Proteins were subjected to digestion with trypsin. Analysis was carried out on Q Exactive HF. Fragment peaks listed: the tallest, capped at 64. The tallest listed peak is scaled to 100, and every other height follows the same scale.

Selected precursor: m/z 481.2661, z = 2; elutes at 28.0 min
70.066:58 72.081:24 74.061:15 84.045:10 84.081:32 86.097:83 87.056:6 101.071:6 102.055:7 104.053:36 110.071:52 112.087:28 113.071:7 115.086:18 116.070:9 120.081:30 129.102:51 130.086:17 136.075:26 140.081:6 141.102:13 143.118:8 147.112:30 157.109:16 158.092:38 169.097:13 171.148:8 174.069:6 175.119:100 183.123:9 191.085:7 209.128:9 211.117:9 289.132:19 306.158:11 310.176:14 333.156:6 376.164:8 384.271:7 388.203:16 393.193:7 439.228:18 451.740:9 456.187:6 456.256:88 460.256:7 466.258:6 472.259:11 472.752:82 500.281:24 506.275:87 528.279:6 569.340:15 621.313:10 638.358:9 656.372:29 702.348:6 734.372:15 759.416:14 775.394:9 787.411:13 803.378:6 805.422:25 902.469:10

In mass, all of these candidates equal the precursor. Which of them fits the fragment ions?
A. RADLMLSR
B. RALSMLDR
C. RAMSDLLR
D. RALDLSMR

D, i.e. RALDLSMR.

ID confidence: 0.99
Explained peaks: 86.097 is imm L/I; 104.053 is imm M; 112.087 is imm R-NH3; 157.109 is y1-H2O; 158.092 is y1-NH3; 175.119 is y1; 211.117 is b2-NH3; 289.132 is y2-NH3; 306.158 is y2; 376.164 is y3-NH3; 393.193 is y3; 439.228 is b4-NH3; 456.256 is b4; 472.259 is precursor-H2O++; 472.752 is precursor-NH3++; 506.275 is y4; 569.340 is b5; 638.358 is b6-H2O; 656.372 is b6; 759.416 is a7; 787.411 is b7; 805.422 is y7